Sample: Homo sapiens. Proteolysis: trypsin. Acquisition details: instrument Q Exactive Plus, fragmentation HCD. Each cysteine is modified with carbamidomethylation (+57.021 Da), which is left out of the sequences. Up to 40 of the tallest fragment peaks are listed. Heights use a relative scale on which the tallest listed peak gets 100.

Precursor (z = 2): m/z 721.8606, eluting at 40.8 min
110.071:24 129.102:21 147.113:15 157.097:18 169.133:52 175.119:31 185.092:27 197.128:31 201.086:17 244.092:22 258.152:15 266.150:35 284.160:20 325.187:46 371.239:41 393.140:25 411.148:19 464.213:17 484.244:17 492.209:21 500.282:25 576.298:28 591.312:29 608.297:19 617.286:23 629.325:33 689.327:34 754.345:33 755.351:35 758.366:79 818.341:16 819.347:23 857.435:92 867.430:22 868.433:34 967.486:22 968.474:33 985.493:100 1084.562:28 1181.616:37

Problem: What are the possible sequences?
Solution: SSSPVQVEEEPVR, 0.99

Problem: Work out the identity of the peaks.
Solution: y1 (175.119); y3 (371.239); y4 (500.282); y5 (629.325); y6 (758.366); y7 (857.435); y8 (985.493); y9 (1084.562); y10 (1181.616); y10^2 (591.312); y8-H2O (967.486); y8-NH3 (968.474); y8-H2O^2 (484.244); b3-H2O (244.092); SP-CO internal (157.097); PV-CO internal (169.133); SP internal (185.092); PV internal (197.128); SPV-H2O internal (266.150); SPV internal (284.160); PVQ internal (325.187)

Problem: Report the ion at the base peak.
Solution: The ion y8 gives the peak at m/z 985.493; it corresponds to the last 8 residues (QVEEEPVR), charge 1+.

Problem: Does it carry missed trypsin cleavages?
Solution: Zero missed sites.

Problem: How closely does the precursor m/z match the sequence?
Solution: The calculated m/z comes out at 721.8597, for an error of +1.2 ppm.

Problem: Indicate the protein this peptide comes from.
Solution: Phosphatase and actin regulator 4 (PHACTR4, Q8IZ21), residues 116 to 128.